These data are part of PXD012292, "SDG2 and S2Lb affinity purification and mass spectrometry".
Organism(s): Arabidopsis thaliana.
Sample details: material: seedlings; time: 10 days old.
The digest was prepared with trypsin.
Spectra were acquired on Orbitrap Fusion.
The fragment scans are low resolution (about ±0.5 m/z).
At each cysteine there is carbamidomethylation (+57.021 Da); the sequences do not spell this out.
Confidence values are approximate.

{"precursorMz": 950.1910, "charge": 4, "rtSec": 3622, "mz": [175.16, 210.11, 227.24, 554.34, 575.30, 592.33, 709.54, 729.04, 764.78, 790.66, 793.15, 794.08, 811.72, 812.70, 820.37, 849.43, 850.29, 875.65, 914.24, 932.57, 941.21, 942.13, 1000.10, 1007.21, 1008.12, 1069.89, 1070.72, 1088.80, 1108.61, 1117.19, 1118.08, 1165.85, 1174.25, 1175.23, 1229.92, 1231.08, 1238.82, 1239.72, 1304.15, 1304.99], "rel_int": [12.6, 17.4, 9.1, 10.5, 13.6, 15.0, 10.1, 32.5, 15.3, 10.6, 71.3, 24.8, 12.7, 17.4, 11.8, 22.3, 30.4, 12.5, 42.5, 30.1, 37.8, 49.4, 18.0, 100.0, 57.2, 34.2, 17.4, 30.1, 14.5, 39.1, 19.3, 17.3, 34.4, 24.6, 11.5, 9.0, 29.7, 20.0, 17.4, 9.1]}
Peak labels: y4 554.34; y14^2 729.04; y15^2 +A 764.78; y16^2 +G 793.15; y17^2 +L 849.43; y18^2 +E 914.24; y20^2 +GE 1007.21; y21^2 +Y 1088.80; y22^2 +G 1117.19; y23^2 +N 1174.25; y24^2 +E 1238.82; y25^2 +M 1304.15; y30^3 1069.89; b5 592.33; b14^2 811.72; b2-NH3 227.24; b5-NH3 575.30; b33^3 or y23-NH3^2 1165.85
ID: DKYANPEIM[+15.9949]IMENGYGEELGASDSVAVGTADHNRK
Reliability: 65%
Alternatives: DKYANPEIMIM[+15.9949]ENGYGEELGASDSVAVGTADHNRK (25%)
The fragments leave the site open.